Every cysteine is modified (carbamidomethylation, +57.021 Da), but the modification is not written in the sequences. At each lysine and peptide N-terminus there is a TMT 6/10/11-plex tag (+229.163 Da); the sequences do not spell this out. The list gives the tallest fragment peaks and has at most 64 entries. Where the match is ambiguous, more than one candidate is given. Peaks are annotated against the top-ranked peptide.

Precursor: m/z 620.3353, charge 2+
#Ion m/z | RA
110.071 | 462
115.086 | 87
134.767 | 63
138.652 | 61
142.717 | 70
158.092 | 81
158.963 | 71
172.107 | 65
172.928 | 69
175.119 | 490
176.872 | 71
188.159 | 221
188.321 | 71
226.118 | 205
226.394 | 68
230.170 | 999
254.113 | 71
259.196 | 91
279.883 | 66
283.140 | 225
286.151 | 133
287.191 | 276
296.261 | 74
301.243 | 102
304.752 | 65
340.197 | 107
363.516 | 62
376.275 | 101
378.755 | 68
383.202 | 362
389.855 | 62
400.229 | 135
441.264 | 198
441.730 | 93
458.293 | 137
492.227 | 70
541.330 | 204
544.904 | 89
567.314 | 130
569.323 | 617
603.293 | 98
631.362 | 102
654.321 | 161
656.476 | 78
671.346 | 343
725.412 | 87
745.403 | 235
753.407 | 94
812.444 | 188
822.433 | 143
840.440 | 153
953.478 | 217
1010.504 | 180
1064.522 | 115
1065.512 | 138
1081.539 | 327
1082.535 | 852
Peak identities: 175.119 y1+ +R; 400.229 y3+ +PQ; 671.346 y6+ +PSS; 953.478 y9+ +PGQ; 287.191 b1+ +G; 441.264 b3+ +PG; 569.323 b4+ +Q; 753.407 b6+ +PS; 840.440 b7+ +S; 158.092 y1-NH3+; 286.151 y2-NH3+; 383.202 y3-NH3+; 654.321 y6-NH3+; 822.433 b7-H2O+; 259.196 a1+; 541.330 a4+; 725.412 a6+; 812.444 a7+; 283.140 int PGQ; 230.170 cleaved tag
Matches:
1. GPGQPSSPQR 0.99
Elemental formula: C49[13C]4H87N16[15N]O17 | Precursor error: -0.8 ppm | Share of listed intensity explained: 51% | Backbone bonds with an ion: 6 of 9 | Protein: CD2 antigen cytoplasmic tail-binding protein 2 (CD2BP2, O95400) | Protein positions: 189-198 | Species: Homo sapiens

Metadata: Sample origin: Homo sapiens. The sample: strain: KKU-213; material: biliary tract cancer cells; extract: whole proteome. The protease used was trypsin. Analysis was carried out on Q Exactive.